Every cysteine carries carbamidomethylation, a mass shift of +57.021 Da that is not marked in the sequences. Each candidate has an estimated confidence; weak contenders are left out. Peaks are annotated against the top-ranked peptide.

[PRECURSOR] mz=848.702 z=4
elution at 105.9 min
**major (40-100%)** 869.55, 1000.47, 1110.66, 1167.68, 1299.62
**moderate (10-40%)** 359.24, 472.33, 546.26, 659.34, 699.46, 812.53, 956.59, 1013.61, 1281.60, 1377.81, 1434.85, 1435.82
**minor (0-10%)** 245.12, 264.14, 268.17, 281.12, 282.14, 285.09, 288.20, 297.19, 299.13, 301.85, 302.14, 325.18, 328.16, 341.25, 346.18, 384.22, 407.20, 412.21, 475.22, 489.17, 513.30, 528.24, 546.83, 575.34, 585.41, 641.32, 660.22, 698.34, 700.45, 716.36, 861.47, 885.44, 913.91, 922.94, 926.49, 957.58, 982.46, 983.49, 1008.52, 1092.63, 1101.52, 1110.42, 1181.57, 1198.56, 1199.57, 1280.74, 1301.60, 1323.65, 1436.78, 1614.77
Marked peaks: y2 +LR = 288.20, y3 +A = 359.24, y4 +L = 472.33, y5 +I = 585.41, y6 +N = 699.46, y7 +I = 812.53, y8 +G = 869.55, y9 +S = 956.59, y10 +G = 1013.61, y11 +P = 1110.66, y12 +G = 1167.68, y14 +PL = 1377.81, y15 +G = 1434.85, b3 +KLV = 341.25, b5 +GD = 513.30, b8 +GEW = 885.44, b9 +D = 1000.47, b11 +PT = 1198.56, b12 +T = 1299.62, b17^2 = 922.94, y11-H2O^2 = 546.83, y12-H2O^2 = 575.34, b9-H2O = 982.46, b11-NH3 = 1181.57, b12-H2O = 1281.60, b12-H2O^2 = 641.32, internal IGP = 268.17, internal GPGS = 299.13, internal TEA = 302.14, internal GPLG = 325.18, internal TPF-H2O = 328.16, internal TPF = 346.18, internal PFTE = 475.22, internal PFTEA = 546.26, internal PFTEAI = 659.34
Plausible peptides:
1) KLVGDGEWDPTTPFTEAIGPLGPGSGINILALR | almost certain
PTMs: none
Theoretical neutral mass: 3390.7824 Da
Matched intensity: 84%
Backbone bonds with an ion: 20 of 32
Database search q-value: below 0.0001
Precursor neutral mass: 3390.779 Da
Order not fixed by the main ion series: K1-V3, G4-D5, G6-W8, P10-T11, P13-A17, P20-L21, L32-R33

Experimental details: Material from Sordaria macrospora was analysed. Recorded for this sample: strain: R19027 (wild type); genotype: wild type; genome: PRJNA391581; material: mycelium; time: 7 days; medium: BMM liquid medium; method: trypsin digestion, pH 8. Protease: trypsin.